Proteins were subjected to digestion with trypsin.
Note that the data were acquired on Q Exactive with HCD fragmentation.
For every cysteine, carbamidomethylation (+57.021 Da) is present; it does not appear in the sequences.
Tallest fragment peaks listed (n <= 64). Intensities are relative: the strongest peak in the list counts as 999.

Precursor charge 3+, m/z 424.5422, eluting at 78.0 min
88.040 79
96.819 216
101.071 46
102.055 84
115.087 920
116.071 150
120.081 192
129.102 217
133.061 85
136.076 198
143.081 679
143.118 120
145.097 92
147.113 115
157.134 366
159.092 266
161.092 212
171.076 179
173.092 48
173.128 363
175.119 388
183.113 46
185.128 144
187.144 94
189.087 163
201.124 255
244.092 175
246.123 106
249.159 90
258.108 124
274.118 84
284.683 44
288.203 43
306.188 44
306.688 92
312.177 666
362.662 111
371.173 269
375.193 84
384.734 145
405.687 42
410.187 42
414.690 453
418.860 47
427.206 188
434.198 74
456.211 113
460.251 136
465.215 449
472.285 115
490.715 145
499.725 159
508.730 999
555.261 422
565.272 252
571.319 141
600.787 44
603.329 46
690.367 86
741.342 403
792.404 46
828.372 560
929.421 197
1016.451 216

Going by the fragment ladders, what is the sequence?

Precursor: m/z 424.5422; charge: 3+; neutral mass: 1270.605 Da.

Beginning at water plus a proton (19.018), read the y ions from the C-terminus:
y1 175.119: +156.101 = R
y2 312.177: +137.058 = H
y3 427.206: +115.029 = D
y4 555.261: +128.055 = Q
y5 741.342: +186.081 = W
y6 828.372: +87.030 = S
y7 929.421: +101.049 = T
y8 1016.451: +87.030 = S
What remains between the final y ion and the whole peptide (MH+)? 255.16 = tentatively R + V, order unknown

That gives <255.16>STSWQDHR; these steps do not settle the rest.

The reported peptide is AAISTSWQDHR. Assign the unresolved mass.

Gap 255.16 -> AAI (255.158)
The whole peptide comes to 1270.605 Da, against 1270.605 measured.

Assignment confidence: firm
Peaks accounted for: immonium D at 88.040, immonium Q at 101.071, a2 at 115.087, b2 at 143.081, int(AI-CO) at 157.134, immonium W at 159.092, int(ST-CO) at 161.092, int(ST-H2O) at 171.076, int(IS-CO) at 173.128, y1 at 175.119, int(IS-H2O) at 183.113, int(AI) at 185.128, int(ST) at 189.087, int(IS) at 201.124, int(QD) at 244.092, int(SW-CO) at 246.123, int(SW) at 274.118, y2 at 312.177, y5-NH3²⁺ at 362.662, y5²⁺ at 371.173, y6-H2O²⁺ at 405.687, y6²⁺ at 414.690, y3 at 427.206, y7-H2O²⁺ at 456.211, y7²⁺ at 465.215, y8-H2O²⁺ at 499.725, y8²⁺ at 508.730, y4 at 555.261, y9²⁺ at 565.272, y10²⁺ at 600.787, y5 at 741.342, y6 at 828.372, y7 at 929.421, y8 at 1016.451